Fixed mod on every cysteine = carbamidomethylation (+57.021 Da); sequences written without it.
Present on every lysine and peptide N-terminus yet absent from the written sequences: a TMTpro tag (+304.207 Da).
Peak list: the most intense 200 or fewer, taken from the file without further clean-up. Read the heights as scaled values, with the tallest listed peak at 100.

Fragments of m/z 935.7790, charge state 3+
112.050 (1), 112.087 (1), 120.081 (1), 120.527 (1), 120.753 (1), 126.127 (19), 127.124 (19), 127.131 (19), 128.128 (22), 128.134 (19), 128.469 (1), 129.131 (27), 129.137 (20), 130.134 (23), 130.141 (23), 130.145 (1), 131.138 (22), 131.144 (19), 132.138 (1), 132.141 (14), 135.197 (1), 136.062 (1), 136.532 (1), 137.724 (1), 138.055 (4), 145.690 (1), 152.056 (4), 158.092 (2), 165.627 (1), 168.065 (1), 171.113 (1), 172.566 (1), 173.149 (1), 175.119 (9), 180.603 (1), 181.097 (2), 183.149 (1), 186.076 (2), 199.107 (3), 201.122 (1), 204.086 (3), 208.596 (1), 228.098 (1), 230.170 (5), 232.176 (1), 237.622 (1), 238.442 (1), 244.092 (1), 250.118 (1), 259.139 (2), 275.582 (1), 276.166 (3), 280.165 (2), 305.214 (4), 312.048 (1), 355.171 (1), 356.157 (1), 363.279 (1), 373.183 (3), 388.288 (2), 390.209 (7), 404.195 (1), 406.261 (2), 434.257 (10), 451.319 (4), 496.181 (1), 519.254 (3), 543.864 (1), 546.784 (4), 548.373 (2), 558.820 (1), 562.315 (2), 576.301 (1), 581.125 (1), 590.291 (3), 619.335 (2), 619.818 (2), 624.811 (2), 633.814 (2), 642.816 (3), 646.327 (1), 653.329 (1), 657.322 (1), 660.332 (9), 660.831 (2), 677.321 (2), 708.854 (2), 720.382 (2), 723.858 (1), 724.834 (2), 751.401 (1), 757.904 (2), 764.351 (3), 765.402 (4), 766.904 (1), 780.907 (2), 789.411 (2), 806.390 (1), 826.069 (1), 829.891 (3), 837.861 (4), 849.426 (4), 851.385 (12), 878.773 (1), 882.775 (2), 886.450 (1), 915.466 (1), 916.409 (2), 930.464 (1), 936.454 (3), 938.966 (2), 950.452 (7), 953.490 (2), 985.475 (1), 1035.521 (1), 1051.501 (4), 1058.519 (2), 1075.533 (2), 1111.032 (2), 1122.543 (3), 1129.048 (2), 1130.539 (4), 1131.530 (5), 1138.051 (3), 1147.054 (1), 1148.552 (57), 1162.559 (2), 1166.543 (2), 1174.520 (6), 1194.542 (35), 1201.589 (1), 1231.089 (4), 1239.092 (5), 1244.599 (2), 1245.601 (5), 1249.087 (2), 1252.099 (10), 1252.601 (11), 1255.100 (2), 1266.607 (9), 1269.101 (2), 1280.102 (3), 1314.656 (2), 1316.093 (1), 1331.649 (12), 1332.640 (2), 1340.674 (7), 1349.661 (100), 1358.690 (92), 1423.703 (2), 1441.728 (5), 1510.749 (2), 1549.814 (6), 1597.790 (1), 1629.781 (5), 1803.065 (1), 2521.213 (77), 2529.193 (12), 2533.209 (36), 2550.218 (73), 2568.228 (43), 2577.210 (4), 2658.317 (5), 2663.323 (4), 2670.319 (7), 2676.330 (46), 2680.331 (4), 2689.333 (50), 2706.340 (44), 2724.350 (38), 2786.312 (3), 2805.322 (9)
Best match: EQGTESRSST[Phospho]PLPTVSSSAENTR
How sure: 95%
Competing matches: n/a
PTMs: phosphorylation on T10
Molecular formula: C104[13C]7H187N32[15N]2O48P
Matched intensity: 50%
Protein match: Lamina-associated polypeptide 2, isoforms alpha/zeta (Tmpo, Q61033)
Position in protein: 150-172
Species: Mus musculus
Neutral mass: 2804.315 Da
Residues whose order the peaks leave open: S6-R7, P11-L12
Peak assignments:
  112.087 immonium R-NH3
  126.127 reporter ion
  127.124 reporter ion
  127.131 reporter ion
  128.128 reporter ion
  128.134 reporter ion
  129.131 reporter ion
  129.137 reporter ion
  130.134 reporter ion
  130.141 reporter ion
  130.145 reporter ion
  131.138 reporter ion
  131.144 reporter ion
  132.138 reporter ion
  132.141 reporter ion
  158.092 y1-NH3
  171.113 internal PT-CO
  175.119 y1
  181.097 internal PT-H2O
  199.107 internal PT
  201.122 internal TV
  244.092 internal EN
  259.139 y2-NH3
  276.166 y2
  305.214 whole tag
  373.183 y3-NH3
  390.209 y3
  406.261 a1
  434.257 b1
  519.254 y4
  546.784 b7^2
  562.315 b2
  590.291 y5
  619.335 b3
  624.811 b9-H2O^2
  633.814 b9^2
  677.321 y6
  720.382 b4
  723.858 b11-H3PO4^2
  764.351 y7
  849.426 b5
  851.385 y8
  886.450 y17-H3PO4^2
  950.452 y9
  1051.501 y10
  1075.533 b7-NH3
  1130.539 y11-H2O
  1131.530 y11-NH3
  1148.552 y11
  1162.559 b8-NH3
  1244.599 y12-NH3
  1340.674 y13-H2O
  1349.661 b10-H3PO4
  1358.690 y13
  1441.728 y14-H3PO4
  2533.209 b22-H3PO4
  2805.322 precursor

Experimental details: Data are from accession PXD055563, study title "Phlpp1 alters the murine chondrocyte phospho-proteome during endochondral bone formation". Biological source: Mus musculus. Conditions of this sample: material: chondrocytes; extract: phosphopeptide enriched (Fe-NTA); fraction: 05. Digestion protease: trypsin. Measured on Orbitrap Fusion Lumos.